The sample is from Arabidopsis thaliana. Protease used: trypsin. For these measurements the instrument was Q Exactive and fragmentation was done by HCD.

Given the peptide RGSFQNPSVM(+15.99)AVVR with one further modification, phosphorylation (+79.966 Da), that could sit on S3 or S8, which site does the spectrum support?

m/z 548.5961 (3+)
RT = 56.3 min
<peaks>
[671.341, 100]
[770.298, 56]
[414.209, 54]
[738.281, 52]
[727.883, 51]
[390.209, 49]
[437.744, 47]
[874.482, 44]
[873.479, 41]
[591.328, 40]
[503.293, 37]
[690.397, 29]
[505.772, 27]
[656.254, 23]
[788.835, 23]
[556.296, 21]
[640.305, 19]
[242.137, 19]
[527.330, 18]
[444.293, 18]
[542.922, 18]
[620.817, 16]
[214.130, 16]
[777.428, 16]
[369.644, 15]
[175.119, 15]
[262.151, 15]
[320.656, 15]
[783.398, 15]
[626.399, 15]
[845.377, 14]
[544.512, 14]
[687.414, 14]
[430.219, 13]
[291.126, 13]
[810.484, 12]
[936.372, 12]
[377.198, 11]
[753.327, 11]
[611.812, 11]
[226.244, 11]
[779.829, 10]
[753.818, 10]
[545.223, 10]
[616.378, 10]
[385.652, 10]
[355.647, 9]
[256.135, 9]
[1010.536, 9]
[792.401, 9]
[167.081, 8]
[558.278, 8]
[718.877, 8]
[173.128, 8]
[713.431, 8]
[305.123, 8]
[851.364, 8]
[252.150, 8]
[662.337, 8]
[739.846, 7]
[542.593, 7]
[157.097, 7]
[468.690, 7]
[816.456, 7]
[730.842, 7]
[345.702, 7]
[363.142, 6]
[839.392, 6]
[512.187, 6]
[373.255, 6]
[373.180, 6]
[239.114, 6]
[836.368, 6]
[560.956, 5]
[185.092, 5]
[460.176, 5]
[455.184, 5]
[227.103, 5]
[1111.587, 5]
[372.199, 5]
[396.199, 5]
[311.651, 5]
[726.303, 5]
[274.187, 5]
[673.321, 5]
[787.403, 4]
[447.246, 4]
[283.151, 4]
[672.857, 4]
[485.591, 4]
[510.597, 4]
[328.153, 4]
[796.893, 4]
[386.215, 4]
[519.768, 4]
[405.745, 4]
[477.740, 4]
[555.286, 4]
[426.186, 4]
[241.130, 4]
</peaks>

y8^2 at 437.744, b6 at 770.298 and y8 at 874.482 can be explained by S3 but not by S8. RGS(+79.97)FQNPSVM(+15.99)AVVR, with S3 as the site.

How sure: 99%
Peak labels:
175.119	y1
214.130	b2
274.187	y2
283.151	b3-H3PO4
345.702	y6^2
373.255	y3
385.652	b6^2
405.745	y8-CH4SO^2
430.219	b4-H3PO4
437.744	y8^2
444.293	y4
468.690	b8-H2O^2
527.330	y5-CH4SO
542.593	prec-H2O^3
542.922	prec-NH3^3
558.278	b5-H3PO4
591.328	y5
626.399	y6-CH4SO
656.254	b5
690.397	y6
713.431	y7-CH4SO
770.298	b6
777.428	y7
810.484	y8-CH4SO
874.482	y8
936.372	b8-H2O